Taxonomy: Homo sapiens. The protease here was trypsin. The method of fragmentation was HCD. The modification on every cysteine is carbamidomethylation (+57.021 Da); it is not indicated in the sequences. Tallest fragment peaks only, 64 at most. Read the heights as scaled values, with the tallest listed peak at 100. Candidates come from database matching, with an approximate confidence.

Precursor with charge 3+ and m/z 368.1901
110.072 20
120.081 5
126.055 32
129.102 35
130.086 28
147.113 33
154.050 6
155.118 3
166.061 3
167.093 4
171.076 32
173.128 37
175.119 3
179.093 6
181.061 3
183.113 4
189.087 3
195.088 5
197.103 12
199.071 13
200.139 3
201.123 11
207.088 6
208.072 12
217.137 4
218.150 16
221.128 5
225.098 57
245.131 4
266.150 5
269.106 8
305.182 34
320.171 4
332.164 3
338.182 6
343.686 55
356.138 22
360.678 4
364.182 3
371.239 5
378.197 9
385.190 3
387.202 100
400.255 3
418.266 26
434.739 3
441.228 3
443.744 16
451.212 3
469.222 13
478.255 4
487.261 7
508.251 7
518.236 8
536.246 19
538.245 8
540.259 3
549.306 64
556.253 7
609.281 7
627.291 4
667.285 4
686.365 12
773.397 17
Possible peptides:
- Q(deam)SLSHMLSAK (confidence 99%)
PTMs: deamidation on Q1 | Elemental formula: C46H79N13O16S | Intensity explained: 75% | Backbone bonds with an ion: 9 of 9 | From protein: Coatomer subunit beta (COPB1, P53618) | Protein's organism: Homo sapiens | Residues whose order the peaks leave open: none
Matched peaks:
ion	m/z
Imm-H	110.072
y1-H2O+	129.102
y1-NH3+	130.086
y1+	147.113
a2+	189.087
SH-CO internal	197.103
b2-H2O+	199.071
y2-H2O+	200.139
y2-NH3+	201.123
SH-H2O internal	207.088
ML-CO internal	217.137
y2+	218.150
SH internal	225.098
ML internal	245.131
y5-H2O++	266.150
HM internal	269.106
y3+	305.182
LSH-H2O internal	320.171
MLS internal	332.164
LSH internal	338.182
y6++	343.686
SHM internal	356.138
y7-H2O++	378.197
y7++	387.202
y4-H2O+	400.255
y4+	418.266
y8-H2O++	434.739
y8++	443.744
LSHM internal	469.222
y9-H2O++	478.255
y9++	487.261
b5-H2O+	536.246
y5+	549.306
b6-H2O+	667.285
y6+	686.365
y7+	773.397